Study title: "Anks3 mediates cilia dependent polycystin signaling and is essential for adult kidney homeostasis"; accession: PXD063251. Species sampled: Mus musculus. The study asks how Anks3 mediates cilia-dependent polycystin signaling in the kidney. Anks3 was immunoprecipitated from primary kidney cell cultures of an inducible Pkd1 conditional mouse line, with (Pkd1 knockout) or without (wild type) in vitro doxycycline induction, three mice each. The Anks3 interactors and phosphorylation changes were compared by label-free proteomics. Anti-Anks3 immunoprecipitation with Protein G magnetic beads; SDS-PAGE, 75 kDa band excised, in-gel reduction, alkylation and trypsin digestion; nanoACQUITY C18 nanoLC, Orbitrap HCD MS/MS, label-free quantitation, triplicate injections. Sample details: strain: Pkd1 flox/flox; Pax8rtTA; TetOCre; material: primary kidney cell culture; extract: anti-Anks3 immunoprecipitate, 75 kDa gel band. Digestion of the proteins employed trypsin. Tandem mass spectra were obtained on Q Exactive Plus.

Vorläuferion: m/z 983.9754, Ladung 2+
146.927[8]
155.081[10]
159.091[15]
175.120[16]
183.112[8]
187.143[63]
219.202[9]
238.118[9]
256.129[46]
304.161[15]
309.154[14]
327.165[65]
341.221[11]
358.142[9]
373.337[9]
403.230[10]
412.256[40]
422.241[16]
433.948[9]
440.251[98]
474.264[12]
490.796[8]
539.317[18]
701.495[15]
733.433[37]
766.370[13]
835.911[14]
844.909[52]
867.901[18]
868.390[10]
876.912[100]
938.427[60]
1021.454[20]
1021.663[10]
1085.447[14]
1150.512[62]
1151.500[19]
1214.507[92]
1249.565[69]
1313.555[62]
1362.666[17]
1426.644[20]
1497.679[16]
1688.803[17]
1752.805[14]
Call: TIPGTALVEM(+15.99)GDEYAVER
Confidence: high
Calculated mass: 1965.9354 Da; Precursor error: +0.5 ppm; Share of listed intensity explained: 74%; Cleavages seen: 12 of 17; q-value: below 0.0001; Organism: Mus musculus; Measured neutral mass: 1965.936 Da; Residues the ladder does not order: T1-I2, P3-T5, G11-D12, E13-Y14
Fragment matches: int. PG 155.081; y1 175.120; a2 187.143; int. PGT-H2O 238.118; int. PGT 256.129; y2 304.161; int. PGTA 327.165; y3 403.230; int. PGTAL 440.251; y4 474.264; int. PGTALV 539.317; y6 766.370; y16-CH4SO++ 844.909; y16-H2O++ 867.901; y16-NH3++ 868.390; y16++ 876.912; y8 938.427; y9-CH4SO 1021.454; y9 1085.447; y10 1214.507; y11-CH4SO 1249.565; y11 1313.555; y12 1426.644; y13 1497.679; y16-CH4SO 1688.803; y16 1752.805